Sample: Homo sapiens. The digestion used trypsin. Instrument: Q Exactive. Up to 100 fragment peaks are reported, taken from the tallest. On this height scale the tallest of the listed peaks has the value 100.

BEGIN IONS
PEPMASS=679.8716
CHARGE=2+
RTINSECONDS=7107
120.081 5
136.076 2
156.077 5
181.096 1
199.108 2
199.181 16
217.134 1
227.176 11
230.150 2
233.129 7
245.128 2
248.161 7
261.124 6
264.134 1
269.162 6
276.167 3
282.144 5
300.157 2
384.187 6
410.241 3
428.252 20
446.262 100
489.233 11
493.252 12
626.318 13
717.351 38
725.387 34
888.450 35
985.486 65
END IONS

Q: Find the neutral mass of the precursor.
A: 1357.729 Da [(m/z − 1.00728) × 2].

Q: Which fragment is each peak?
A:
y1+ +H	156.077
y2+ +L	269.162
y3+ +D	384.187
y5+ +EL	626.318
y6+ +V	725.387
y7+ +Y	888.450
y8+ +P	985.486
y8++	493.252
b2+ +LI	227.176
a2+	199.181
FP-CO internal	217.134
PY-CO internal	233.129
FP internal	245.128
PY internal	261.124
PYVE internal	489.233
PYVELD internal	717.351
imm. F	120.081
imm. Y	136.076

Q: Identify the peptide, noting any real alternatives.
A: LIFPYVELDLH, confident, 99%

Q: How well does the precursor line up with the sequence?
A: We calculate m/z 679.8714, so the error is +0.3 ppm.